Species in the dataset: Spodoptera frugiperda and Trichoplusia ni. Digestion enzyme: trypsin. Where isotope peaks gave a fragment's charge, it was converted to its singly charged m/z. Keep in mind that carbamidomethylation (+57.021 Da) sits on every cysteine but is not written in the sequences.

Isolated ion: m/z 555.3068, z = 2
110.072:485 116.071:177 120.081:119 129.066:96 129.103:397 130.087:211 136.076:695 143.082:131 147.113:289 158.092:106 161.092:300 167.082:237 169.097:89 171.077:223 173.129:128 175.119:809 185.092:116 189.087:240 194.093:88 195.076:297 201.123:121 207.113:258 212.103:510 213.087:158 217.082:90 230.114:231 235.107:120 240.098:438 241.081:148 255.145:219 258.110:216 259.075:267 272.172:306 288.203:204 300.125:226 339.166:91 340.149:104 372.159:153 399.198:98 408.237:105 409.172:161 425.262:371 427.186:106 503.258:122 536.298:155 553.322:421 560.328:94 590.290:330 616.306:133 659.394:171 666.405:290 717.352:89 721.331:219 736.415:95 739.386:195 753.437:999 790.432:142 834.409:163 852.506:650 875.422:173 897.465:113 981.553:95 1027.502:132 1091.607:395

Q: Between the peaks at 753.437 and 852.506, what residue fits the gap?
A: A gap of 99.069 fits valine (V), residue mass 99.068.

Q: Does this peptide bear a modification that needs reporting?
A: No modification to report.

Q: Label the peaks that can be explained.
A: y6 at 753.437 | y1 at 175.119 | y7 at 852.506 | H immonium at 110.072 | b2-H2O at 240.098 | y4 at 553.322 | y3 at 425.262 | y5 at 666.405 | a2 at 230.114 | b2 at 258.110 | y2 at 288.203 | y4-NH3 at 536.298 | b2-NH3 at 241.081 | int SL-CO at 173.129 | int SL at 201.123 | y1-NH3 at 158.092 | b4-NH3 at 427.186 | y3-NH3 at 408.237 | b3-NH3 at 340.149 | y6-NH3 at 736.415 | y8 at 981.553 | b3-H2O at 339.166

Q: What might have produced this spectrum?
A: QEVSLQHLR
Posterior probability: 99%

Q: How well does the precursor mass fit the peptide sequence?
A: The theoretical value, m/z 555.3067, yields a relative error of +0.1 ppm.